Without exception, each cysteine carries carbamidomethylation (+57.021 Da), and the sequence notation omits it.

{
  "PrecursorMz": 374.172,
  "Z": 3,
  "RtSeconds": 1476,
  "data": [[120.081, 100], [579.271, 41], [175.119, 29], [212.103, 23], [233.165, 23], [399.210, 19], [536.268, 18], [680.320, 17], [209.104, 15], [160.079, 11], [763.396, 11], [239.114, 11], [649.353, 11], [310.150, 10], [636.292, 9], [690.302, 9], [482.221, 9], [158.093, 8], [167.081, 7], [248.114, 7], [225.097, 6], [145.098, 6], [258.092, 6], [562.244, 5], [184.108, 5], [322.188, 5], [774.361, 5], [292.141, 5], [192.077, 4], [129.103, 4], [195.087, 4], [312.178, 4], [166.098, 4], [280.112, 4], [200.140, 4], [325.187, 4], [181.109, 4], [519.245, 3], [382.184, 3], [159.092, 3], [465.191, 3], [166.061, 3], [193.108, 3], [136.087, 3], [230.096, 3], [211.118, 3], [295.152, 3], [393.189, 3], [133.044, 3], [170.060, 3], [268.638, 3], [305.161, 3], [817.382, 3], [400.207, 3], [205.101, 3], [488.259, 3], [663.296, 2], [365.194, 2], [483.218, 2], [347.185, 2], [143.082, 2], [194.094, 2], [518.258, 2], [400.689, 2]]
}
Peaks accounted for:
| m/z | ion |
|---|---|
| 175.12 | y1 +R |
| 322.19 | y2 +F |
| 482.22 | y3 +C |
| 579.27 | y4 +P |
| 680.32 | y5 +T |
| 817.38 | y6 +H |
| 158.09 | y1-NH3 |
| 305.16 | y2-NH3 |
| 465.19 | y3-NH3 |
| 562.24 | y4-NH3 |
| 663.30 | y5-NH3 |
| 205.10 | a2 |
| 181.11 | internal AH-CO |
| 209.10 | internal AH |
| 211.12 | internal HT-CO |
| 230.10 | internal PC-CO |
| 239.11 | internal HT |
| 258.09 | internal PC |
| 292.14 | internal TAH-H2O |
| 310.15 | internal TAH |
| 120.08 | immonium F |
| 133.04 | immonium C(cam) |
Candidate: MTAHTPCFR, probability 99%
Modified residues: only the fixed ones
Calculated monoisotopic mass: 1119.4954 Da
Explained intensity: 53%
Protein: Serine--tRNA ligase (serS, B4EV93)
Species: Proteus mirabilis
Likely interfering peptide: FLPNLHSHR (3+), giving y2 312.18, y3 399.21, y4 536.27, y5 649.35, y6 763.40

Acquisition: The study covers Candida albicans and Proteus mirabilis HI4320. The sample was digested using trypsin. What were the spectra measured on? Q Exactive HF.